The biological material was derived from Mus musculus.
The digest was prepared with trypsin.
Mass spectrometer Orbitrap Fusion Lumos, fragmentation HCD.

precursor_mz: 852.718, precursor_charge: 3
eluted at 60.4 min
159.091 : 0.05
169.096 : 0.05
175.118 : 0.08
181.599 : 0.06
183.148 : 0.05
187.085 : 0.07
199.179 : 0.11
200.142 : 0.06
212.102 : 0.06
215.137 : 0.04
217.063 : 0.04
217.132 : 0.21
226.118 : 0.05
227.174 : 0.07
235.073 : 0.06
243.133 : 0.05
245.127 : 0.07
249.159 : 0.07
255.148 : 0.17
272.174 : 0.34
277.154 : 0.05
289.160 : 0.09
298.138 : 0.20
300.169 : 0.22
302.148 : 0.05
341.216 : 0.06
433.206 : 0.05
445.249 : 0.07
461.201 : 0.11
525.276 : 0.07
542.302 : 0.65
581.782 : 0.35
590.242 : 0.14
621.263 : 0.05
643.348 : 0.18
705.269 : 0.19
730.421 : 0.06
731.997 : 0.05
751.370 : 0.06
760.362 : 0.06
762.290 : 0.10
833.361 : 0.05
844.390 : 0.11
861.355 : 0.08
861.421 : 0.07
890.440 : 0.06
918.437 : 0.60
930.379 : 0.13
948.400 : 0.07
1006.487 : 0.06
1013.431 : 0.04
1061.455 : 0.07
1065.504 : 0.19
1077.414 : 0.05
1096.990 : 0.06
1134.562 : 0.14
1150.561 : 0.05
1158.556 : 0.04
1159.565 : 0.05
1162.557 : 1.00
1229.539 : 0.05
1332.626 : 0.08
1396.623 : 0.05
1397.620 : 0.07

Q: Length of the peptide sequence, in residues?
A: 22 amino acid residues.

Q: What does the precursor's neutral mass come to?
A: 2555.132 Da, from (m/z − 1.00728) × 3.

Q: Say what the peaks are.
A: 159.091 (imm W) | 169.096 (internal PA) | 175.118 (y1) | 217.063 (internal SM[+15.9949]-H2O) | 217.132 (internal PF-CO) | 235.073 (internal SM[+15.9949]) | 245.127 (internal PF) | 272.174 (a2) | 289.160 (y2) | 298.138 (internal PAE) | 300.169 (b2) | 302.148 (internal PFG) | 445.249 (y4) | 461.201 (internal PAEY) | 525.276 (y5-NH3) | 542.302 (y5) | 581.782 (y10 2+) | 590.242 (internal PAEYE) | 621.263 (internal PFGW[+31.9898]T) | 643.348 (y6) | 705.269 (internal PAEYED) | 760.362 (b6) | 844.390 (y7-NH3) | 861.421 (y7) | 918.437 (y8) | 1061.455 (b9) | 1065.504 (y9) | 1162.557 (y10) | 1229.539 (b11-H2O) | 1332.626 (y12-CH4SO) | 1396.623 (y12) | 1397.620 (y12 iso1)

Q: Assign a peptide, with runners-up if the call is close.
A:
1. WLPAEYEDGVSM[+15.9949]PFGW[+31.9898]TPGVNR	90%

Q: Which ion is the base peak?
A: Ion: y10. m/z: 1162.557. Corresponds to the last 10 residues (PFGWTPGVNR), charge 1+.